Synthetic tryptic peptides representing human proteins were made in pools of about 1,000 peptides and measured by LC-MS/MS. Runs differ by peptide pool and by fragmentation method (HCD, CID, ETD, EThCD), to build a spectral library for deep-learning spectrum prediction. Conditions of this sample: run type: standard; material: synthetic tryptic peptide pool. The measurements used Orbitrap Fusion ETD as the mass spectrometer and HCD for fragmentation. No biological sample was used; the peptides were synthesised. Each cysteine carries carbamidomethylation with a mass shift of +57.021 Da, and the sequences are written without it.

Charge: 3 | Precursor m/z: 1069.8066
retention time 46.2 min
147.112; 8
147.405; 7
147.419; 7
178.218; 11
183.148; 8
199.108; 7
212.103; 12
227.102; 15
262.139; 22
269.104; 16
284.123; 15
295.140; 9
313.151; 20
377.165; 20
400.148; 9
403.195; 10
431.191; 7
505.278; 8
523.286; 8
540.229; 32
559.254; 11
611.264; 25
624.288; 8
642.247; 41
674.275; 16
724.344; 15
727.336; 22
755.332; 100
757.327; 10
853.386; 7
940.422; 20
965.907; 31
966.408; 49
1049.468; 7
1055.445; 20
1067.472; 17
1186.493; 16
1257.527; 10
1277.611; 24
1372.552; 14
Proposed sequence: MHMGGQIPNTPLPEGFQDAMDSELAYDDK
Match probability: 99%
Modified residues: none | Formula: C137H207N35O48S3 | Share of listed intensity explained: 90% | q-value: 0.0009 | Measured neutral mass: 3206.398 Da | Residues whose order the peaks leave open: M1-H2, G4-Q6, P8-T10, P11-L12, P13-Q17
Marked peaks: 147.11 y1, 262.14 y2, 377.17 y3, 540.23 y4, 611.26 y5, 724.34 y6, 853.39 y7, 940.42 y8, 1055.45 y9, 1186.49 y10, 1257.53 y11, 1372.55 y12, 965.91 y17²⁺, 269.10 b2, 400.15 b3, 642.25 b6, 755.33 b7, 1067.47 b10, 1277.61 b12, 1049.47 b10-H2O, 727.34 a7, 199.11 int. TP, 212.10 int. PN, 227.10 int. PE, 284.12 int. PEG, 295.14 int. PNT-H2O, 313.15 int. PNT, 431.19 int. PEGF, 523.29 int. PNTPL, 559.25 int. PEGFQ, 674.28 int. PEGFQD, 966.41 y17²⁺ M+1